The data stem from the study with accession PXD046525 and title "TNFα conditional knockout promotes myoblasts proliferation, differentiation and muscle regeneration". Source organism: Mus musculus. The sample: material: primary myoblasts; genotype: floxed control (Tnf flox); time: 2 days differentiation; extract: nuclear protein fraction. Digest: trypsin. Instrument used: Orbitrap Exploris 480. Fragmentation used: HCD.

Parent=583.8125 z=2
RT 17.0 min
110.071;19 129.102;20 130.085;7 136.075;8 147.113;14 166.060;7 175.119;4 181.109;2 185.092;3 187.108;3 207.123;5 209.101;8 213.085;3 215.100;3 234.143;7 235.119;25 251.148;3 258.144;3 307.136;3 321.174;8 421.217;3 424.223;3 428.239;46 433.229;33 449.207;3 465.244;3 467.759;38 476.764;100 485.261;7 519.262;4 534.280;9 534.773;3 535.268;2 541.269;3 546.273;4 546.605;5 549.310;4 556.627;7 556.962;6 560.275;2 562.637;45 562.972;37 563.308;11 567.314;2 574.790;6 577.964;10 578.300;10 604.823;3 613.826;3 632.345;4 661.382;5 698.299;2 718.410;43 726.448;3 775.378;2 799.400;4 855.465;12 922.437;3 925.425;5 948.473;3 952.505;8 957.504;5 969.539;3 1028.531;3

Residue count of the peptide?
Length: 12 residues.

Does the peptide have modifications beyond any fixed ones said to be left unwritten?
No reportable modification.

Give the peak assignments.
y_1+ 147.113; y_2+ 234.143; y_3+ 321.174; y_7+ 661.382; y_8+ 718.410; y_9+ 855.465; y_9++ 428.239; y_10+ 952.505; y_10++ 476.764; y_11++ 534.280; b_2+ 215.100; b_4+ 449.207; y_1-H2O+ 129.102; y_1-NH3+ 130.085; y_10-H2O++ 467.759; a_2+ 187.108; a_4+ 421.217; DP-CO internal 185.092; PH-CO internal 207.123; DP internal 213.085; PH internal 235.119; PHGGGL internal 519.262; H immonium 110.071

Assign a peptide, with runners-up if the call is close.
1) VDPHGGGLLSSK (high, 99%)